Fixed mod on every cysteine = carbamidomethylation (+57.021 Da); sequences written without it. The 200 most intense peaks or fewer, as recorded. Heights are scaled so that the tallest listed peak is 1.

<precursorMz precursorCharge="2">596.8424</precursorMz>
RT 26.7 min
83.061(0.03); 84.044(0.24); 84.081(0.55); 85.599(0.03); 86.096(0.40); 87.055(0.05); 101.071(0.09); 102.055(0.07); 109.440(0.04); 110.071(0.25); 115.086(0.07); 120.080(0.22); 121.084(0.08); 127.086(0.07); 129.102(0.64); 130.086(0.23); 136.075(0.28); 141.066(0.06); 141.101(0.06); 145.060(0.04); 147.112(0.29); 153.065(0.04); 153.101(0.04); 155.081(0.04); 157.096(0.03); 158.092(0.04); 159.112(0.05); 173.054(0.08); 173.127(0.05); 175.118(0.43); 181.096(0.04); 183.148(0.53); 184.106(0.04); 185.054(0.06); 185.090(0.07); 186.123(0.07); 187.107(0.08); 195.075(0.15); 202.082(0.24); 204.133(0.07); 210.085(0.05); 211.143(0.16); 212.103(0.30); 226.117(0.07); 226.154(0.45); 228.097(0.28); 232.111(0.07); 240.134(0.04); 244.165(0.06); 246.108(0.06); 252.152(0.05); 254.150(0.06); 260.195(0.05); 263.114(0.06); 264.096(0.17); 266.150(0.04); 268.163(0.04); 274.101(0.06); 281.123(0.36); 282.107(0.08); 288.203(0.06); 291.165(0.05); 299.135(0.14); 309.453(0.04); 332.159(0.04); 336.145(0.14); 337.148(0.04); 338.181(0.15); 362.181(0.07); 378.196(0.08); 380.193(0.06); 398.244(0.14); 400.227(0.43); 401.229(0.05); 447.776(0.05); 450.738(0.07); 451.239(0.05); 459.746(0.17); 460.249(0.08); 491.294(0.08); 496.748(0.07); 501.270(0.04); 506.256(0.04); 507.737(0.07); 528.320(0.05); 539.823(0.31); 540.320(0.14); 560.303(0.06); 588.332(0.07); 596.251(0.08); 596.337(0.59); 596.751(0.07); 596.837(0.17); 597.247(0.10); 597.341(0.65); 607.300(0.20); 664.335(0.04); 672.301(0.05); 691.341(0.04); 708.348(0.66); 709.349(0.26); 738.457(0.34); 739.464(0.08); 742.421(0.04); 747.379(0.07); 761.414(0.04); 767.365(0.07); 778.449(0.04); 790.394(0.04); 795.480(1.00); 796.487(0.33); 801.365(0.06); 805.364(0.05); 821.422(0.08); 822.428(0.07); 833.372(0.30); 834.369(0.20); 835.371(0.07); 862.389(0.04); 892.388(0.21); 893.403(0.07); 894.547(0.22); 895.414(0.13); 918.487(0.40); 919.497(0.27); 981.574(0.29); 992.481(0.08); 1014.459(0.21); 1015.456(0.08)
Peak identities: 84.044 (imm Q-NH3) | 84.081 (imm K-NH3) | 86.096 (imm L/I) | 87.055 (a1+) | 101.071 (imm Q) | 158.092 (y1-NH3+) | 175.118 (y1+) | 184.106 (a2+) | 195.075 (b2-NH3+) | 212.103 (b2+) | 254.150 (int VGP) | 268.163 (int GPL) | 281.123 (b3-H2O+) | 282.107 (b3-NH3+) | 299.135 (b3+) | 380.193 (b4-H2O+) | 398.244 (y7++) | 400.227 (y3+) | 401.229 (y3+ 13C) | 447.776 (y8++) | 491.294 (y9++) | 501.270 (b10-NH3++) | 528.320 (y4+) | 539.823 (y10++) | 540.320 (y10++ 13C) | 588.332 (p-NH3++) | 596.837 (p++) | 738.457 (y6+) | 739.464 (y6+ 13C) | 778.449 (y7-NH3+) | 795.480 (y7+) | 796.487 (y7+ 13C) | 894.547 (y8+) | 981.574 (y9+)
Best match: NPSVGPLKPQR, very strong
Mods: none | Calculated monoisotopic mass: 1191.6724 Da | Precursor error: -1.8 ppm | Intensity explained: 36% | Bonds covered: 8 of 10 | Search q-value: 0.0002 | Residues the ladder does not order: P6-L7, P9-Q10

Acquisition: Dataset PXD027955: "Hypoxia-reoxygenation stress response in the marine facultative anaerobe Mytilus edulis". The material is from Mytilus edulis. Experimental condition: material: digestive gland mitochondria; extract: phosphoprotein enrichment; treatment: hypoxia-reoxygenation (10 min anoxia, 15 min reoxygenation). The digestion used trypsin. Instrument of acquisition: Q Exactive.